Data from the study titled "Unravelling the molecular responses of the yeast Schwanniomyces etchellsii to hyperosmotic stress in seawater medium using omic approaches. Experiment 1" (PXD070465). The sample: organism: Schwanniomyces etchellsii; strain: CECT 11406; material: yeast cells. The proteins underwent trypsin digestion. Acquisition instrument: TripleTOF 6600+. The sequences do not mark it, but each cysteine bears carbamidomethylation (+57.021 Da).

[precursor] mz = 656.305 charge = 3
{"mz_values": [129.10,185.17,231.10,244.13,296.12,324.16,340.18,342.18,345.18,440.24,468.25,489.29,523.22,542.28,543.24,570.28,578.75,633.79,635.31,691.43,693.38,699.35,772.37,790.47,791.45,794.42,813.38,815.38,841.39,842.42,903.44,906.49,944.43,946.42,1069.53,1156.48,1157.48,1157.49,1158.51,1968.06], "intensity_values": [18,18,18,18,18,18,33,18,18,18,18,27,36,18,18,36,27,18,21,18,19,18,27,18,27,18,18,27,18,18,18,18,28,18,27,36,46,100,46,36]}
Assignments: b2+ at 231.10; a5+ at 542.28; b5+ at 570.28; y9++ at 578.75; y6+ at 815.38; y7+ at 944.43; y9+ at 1156.48; y9+ iso1 at 1157.48
Best candidate: TELPELQPDESEFNYR
Probability: 0.90
Modified residues: none | Theoretical neutral mass: 1965.8956 Da | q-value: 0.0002 | Precursor neutral mass: 1965.893 Da